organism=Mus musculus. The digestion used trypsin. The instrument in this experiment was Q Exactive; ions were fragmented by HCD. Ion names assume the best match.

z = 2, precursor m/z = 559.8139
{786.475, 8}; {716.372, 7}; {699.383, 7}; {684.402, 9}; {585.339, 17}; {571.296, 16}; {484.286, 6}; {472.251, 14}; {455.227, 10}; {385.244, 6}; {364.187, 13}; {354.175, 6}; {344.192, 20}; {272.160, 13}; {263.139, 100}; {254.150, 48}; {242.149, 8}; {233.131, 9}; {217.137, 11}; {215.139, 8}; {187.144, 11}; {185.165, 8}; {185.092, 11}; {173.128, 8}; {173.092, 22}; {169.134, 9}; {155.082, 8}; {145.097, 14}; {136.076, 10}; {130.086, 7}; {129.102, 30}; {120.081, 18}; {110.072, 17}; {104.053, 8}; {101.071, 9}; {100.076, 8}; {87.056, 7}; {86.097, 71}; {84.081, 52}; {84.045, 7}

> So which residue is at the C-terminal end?
The residue is phenylalanine (F).

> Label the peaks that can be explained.
- 263.139: y2 +PF
- 364.187: y3 +T
- 173.092: b2 +AT
- 272.160: b3 +V
- 385.244: b4 +L
- 716.372: y5-H2O
- 155.082: b2-H2O
- 254.150: b3-H2O
- 145.097: a2
- 242.149: int. LQ
- 344.192: int. K[GG]T
- 472.251: int. QK[GG]T
- 484.286: int. LQK[GG]
- 585.339: int. LQK[GG]T
- 84.045: imm(Q-NH3)
- 86.097: imm(L/I)
- 101.071: imm(Q)
- 120.081: imm(F)

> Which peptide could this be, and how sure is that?
ATVLQK[GG]TPF
Estimated probability: 0.99

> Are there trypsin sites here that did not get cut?
Zero missed sites.

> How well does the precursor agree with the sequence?
Error in ppm: +0.1 (calculated m/z 559.8139).

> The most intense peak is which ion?
The identity of the m/z 263.139 peak is y2: the last 2 residues (PF), charge 1+.